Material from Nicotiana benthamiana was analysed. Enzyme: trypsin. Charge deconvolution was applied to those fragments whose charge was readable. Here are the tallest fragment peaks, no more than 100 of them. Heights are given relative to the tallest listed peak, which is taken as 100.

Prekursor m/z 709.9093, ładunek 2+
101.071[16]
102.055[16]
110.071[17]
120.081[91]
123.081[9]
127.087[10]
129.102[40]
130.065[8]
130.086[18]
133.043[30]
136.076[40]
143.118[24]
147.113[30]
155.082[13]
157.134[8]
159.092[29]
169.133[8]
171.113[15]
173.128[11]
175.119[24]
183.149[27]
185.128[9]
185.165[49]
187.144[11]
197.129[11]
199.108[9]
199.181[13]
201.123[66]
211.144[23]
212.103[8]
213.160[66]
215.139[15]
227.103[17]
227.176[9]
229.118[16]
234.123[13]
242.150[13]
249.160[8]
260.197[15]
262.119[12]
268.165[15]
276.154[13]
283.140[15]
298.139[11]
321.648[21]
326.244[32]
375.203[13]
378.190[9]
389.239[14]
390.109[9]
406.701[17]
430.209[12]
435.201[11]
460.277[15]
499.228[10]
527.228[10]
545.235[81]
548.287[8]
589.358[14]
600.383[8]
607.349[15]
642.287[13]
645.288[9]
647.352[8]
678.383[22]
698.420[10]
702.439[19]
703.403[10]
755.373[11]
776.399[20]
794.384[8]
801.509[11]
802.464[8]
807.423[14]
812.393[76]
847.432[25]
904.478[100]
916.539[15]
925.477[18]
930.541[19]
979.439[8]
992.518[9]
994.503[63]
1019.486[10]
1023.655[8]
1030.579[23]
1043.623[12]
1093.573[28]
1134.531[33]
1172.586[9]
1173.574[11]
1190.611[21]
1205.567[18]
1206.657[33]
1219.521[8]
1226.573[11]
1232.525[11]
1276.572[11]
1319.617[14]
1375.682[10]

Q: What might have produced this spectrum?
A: IVLVFAEVLC[Carbamidomethyl]AGK (very strong)

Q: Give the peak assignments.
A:
102.055 → immonium E
120.081 → immonium F
129.102 → y1-H2O
130.086 → y1-NH3
133.043 → immonium C(cam)
147.113 → y1
185.165 → a2
213.160 → b2
326.244 → b3
435.201 → y4
548.287 → y5
647.352 → y6
776.399 → y7
847.432 → y8
994.503 → y9
1093.573 → y10
1206.657 → y11

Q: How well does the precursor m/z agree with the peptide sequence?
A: The mass error is +2.6 ppm, as the calculated m/z is 709.9074.